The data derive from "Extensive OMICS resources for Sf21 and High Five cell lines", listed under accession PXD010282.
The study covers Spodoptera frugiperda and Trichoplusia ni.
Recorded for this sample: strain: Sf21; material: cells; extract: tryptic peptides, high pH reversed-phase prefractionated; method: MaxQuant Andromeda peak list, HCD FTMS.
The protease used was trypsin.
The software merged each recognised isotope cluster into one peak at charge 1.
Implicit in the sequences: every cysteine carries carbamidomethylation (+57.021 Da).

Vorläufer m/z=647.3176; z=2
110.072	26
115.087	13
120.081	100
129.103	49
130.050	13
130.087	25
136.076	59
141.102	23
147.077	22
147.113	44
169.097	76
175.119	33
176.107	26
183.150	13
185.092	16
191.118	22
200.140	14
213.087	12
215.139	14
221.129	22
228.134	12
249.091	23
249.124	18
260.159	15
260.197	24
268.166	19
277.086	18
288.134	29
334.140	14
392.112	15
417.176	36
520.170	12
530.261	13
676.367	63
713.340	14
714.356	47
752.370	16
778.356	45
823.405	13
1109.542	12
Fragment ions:
120.081  Imm-F
129.103  y1-H2O
130.087  y1-NH3
147.113  y1
221.129  a2
249.124  b2
268.166  internal-PAV
714.356  y6-CH4SO
778.356  y6
Top candidate: FTPAVPM(+15.99)WSNK (90%)
Modifications: oxidation on M7
Formula: C60H88N14O16S
Theoretical neutral mass: 1292.6223 Da
Explained intensity: 34%
Bond coverage: 3 of 10
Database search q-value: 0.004
Neutral mass: 1292.621 Da